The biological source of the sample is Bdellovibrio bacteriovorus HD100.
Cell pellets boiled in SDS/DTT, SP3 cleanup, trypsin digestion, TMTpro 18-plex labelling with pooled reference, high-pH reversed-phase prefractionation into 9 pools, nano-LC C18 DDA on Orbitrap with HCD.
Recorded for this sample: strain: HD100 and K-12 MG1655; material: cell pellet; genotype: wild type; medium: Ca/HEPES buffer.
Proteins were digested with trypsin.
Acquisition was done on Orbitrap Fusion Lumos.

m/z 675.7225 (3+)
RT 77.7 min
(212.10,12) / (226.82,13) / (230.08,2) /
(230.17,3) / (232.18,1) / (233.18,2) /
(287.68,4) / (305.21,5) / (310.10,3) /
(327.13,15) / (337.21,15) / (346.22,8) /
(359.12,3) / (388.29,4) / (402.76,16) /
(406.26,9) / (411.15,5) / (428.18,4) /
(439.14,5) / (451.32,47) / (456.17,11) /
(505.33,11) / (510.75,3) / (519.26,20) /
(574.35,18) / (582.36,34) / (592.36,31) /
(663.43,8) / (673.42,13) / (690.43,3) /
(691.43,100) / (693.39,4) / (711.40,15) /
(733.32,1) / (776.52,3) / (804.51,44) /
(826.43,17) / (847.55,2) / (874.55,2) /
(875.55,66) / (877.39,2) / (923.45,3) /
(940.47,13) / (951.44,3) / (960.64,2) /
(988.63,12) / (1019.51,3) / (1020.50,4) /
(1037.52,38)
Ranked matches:
* (+304.21)-TVSVLALPNDEMK(+304.21) [0.99]
Calculated monoisotopic mass: 2024.1473 Da; Organism: Bdellovibrio bacteriovorus
Interpreted peaks:
y1	451.32
y2	582.36
y3	711.40
y4	826.43
y5	940.47
y6	1037.52
y6 2+	519.26
b1	406.26
b2	505.33
b3	592.36
b4	691.43
b5	804.51
b6	875.55
b7	988.63
y3-H2O	693.39
y5-NH3	923.45
y6-H2O	1019.51
y6-NH3	1020.50
y6-NH3 2+	510.75
b3-H2O	574.35
b4-H2O	673.42
a4	663.43
a5	776.52
a6	847.55
a7	960.64
internal PN	212.10
internal ND	230.08
internal PND	327.13
internal NDE	359.12
internal PNDE	456.17
intact tag	305.21